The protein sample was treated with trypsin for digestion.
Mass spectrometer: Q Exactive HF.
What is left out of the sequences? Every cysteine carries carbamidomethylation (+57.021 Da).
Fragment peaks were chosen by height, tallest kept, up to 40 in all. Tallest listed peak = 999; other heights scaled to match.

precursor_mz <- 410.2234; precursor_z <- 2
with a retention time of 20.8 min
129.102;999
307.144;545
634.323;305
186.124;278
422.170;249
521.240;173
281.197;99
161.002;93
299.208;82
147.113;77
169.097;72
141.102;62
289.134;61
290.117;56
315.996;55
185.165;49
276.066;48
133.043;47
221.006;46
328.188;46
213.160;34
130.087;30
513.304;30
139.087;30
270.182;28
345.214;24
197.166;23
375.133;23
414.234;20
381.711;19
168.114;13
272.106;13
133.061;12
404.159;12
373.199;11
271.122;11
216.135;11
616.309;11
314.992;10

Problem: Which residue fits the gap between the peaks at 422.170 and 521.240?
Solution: Here the gap is 99.070, a match for valine (V) with its residue mass of 99.068.

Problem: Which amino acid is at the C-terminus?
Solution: K = lysine.

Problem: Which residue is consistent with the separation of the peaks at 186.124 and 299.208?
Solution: The match is leucine or isoleucine (L/I): gap 113.084, residue mass 113.084.

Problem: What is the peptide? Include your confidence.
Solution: GKLVDCK, 0.99

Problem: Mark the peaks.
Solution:
129.102  y1-H2O
130.087  y1-NH3
133.043  imm(C(cam))
147.113  y1
168.114  b2-H2O
169.097  b2-NH3
185.165  internal LV-CO
186.124  b2
213.160  internal LV
276.066  internal DC
281.197  b3-H2O
289.134  y2-H2O
290.117  y2-NH3
299.208  b3
307.144  y2
328.188  internal LVD
373.199  y6-NH3++
375.133  internal VDC
381.711  y6++
404.159  y3-H2O
422.170  y3
513.304  b5
521.240  y4
616.309  y5-H2O
634.323  y5